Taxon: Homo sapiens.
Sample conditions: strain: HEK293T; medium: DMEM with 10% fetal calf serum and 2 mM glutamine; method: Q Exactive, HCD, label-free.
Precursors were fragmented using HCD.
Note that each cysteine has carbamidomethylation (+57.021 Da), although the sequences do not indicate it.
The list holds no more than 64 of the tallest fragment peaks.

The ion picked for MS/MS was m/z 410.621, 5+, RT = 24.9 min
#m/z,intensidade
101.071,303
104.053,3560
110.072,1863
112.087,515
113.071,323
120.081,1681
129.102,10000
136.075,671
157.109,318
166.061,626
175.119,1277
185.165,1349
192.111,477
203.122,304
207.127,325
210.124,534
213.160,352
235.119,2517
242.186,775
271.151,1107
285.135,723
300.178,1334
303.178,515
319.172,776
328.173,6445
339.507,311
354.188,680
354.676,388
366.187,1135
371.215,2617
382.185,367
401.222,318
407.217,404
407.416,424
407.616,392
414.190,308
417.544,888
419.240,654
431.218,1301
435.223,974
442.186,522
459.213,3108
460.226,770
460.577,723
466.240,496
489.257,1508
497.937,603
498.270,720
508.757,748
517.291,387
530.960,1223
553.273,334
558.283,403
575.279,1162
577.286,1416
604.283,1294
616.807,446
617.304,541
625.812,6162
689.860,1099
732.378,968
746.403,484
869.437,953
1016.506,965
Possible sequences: {"RNGMVLKPHFHKDWQR": "99%"}
Modified residues: none | Molecular formula: C92H141N31O21S | Calculated monoisotopic mass: 2048.0639 Da | From protein: Large ribosomal subunit protein eL13 (RPL13, P26373) | Residues: 5-20
Assignments: {"175.119": "y1 +R", "303.178": "y2 +Q", "489.257": "y3 +W", "604.283": "y4 +D", "732.378": "y5 +K", "869.437": "y6 +H", "435.223": "y6 2+", "1016.506": "y7 +F", "508.757": "y7 2+", "339.507": "y7 3+", "577.286": "y8 2+ +H", "625.812": "y9 2+ +P", "417.544": "y9 3+", "689.860": "y10 2+ +K", "746.403": "y11 2+ +L", "497.937": "y11 3+", "530.960": "y12 3+ +V", "271.151": "b2 +RN", "328.173": "b3 +G", "459.213": "b4 +M", "558.283": "b5 +V", "517.291": "b9 2+", "157.109": "y1-H2O", "616.807": "y9-H2O 2+", "617.304": "y9-NH3 2+", "442.186": "b4-NH3", "300.178": "a3", "431.218": "a4", "407.217": "precursor-NH3 5+", "185.165": "internal-VL-CO", "213.160": "internal-VL", "235.119": "internal-PH", "242.186": "internal-LK", "285.135": "internal-HF", "382.185": "internal-PHF", "401.222": "internal-GMVL", "101.071": "imm. Q", "104.053": "imm. M", "110.072": "imm. H", "112.087": "imm. R-NH3", "120.081": "imm. F", "407.416": "precursor-NH3 5+ 13C", "407.616": "precursor-NH3 5+ 13C2", "498.270": "y11 3+ 13C"}